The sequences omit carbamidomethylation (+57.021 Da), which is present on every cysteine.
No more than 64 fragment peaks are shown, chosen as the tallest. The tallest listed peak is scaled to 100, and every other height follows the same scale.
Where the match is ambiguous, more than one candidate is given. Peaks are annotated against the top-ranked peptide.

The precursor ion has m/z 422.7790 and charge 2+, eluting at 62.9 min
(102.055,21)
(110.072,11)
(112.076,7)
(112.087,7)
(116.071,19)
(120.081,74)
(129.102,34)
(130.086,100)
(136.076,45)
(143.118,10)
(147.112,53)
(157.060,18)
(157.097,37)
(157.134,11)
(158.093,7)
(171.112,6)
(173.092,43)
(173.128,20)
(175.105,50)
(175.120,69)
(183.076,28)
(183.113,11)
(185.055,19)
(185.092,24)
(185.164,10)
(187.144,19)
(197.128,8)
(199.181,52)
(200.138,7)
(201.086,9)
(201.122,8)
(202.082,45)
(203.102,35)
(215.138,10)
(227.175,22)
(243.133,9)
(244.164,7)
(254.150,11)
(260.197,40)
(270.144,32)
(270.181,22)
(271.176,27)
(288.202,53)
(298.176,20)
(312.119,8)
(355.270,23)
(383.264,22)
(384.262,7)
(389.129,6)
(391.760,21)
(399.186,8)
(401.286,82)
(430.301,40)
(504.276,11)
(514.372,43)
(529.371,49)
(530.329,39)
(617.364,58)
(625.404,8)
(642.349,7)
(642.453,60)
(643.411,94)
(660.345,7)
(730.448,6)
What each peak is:
m/z 147.112: y1
m/z 260.197: y2
m/z 430.301: y4
m/z 529.371: y5
m/z 642.453: y6
m/z 203.102: b2
m/z 129.102: y1-H2O
m/z 130.086: y1-NH3
m/z 355.270: y3-H2O
m/z 185.092: b2-H2O
m/z 298.176: b3-H2O
m/z 175.105: a2
m/z 270.181: LVG internal
m/z 383.264: LVGI internal
Proposed sequence: TTLVGIIK
Match confidence: 99%
Mods: none | Formula: C39H73N9O11 | Monoisotopic mass: 843.5430 Da | Precursor mass error: +0.6 ppm | Explained intensity: 32% | Backbone bonds with an ion: 5 of 7 | Taxon: Homo sapiens | Precursor neutral mass: 843.543 Da

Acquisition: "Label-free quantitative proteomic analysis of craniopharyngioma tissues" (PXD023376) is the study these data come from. This one is from Homo sapiens. The sample was digested using trypsin. Precursors were fragmented using HCD; instrument: Q Exactive Plus.